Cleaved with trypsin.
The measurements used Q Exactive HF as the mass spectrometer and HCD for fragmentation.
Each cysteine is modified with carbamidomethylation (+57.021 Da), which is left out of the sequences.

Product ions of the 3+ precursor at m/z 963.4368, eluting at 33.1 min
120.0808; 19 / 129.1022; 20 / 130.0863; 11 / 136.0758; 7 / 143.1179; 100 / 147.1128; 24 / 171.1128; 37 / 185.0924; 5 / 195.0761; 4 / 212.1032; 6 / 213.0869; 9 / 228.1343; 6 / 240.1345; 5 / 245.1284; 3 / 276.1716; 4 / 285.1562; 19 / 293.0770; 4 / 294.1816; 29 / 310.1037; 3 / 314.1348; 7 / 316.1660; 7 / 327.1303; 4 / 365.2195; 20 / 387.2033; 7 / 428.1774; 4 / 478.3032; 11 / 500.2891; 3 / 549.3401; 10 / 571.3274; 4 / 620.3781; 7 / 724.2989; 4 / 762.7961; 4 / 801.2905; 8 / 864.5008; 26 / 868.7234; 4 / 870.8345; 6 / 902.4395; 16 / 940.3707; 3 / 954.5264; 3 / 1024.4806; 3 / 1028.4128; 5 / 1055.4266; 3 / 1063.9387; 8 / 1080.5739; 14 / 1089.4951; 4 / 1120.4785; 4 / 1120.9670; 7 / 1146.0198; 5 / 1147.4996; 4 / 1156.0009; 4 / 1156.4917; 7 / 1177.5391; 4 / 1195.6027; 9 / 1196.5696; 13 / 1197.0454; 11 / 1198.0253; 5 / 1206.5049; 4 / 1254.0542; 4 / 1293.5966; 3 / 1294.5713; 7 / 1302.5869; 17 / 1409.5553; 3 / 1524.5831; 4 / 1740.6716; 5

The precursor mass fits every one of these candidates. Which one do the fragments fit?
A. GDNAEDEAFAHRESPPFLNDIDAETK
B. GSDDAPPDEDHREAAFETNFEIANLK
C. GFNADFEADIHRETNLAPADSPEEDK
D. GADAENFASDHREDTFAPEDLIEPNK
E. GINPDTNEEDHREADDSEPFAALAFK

Choose E, GINPDTNEEDHREADDSEPFAALAFK. b and y ions with a match: 1 for A, 1 for B, 1 for C, 1 for D and 16 for E.

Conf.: almost certain, 99%
Ions assigned:
120.0808 → imm(F)
129.1022 → y1-H2O
130.0863 → y1-NH3
143.1179 → a2
147.1128 → y1
171.1128 → b2
185.0924 → internal-PD-CO
212.1032 → internal-NP
213.0869 → internal-PD
228.1343 → internal-IN
245.1284 → internal-PF
276.1716 → y2-H2O
285.1562 → b3
294.1816 → y2
314.1348 → internal-PDT
316.1660 → internal-PFA
327.1303 → internal-NPD
365.2195 → y3
387.2033 → internal-PFAA
428.1774 → internal-NPDT
478.3032 → y4
500.2891 → internal-PFAAL
549.3401 → y5
571.3274 → internal-PFAALA
620.3781 → y6
864.5008 → y8
868.7234 → y23³⁺
902.4395 → y16²⁺
1024.4806 → y18²⁺
1080.5739 → y10
1146.0198 → y20²⁺
1195.6027 → y11
1254.0542 → y22²⁺
1293.5966 → y12-NH3
1302.5869 → y23²⁺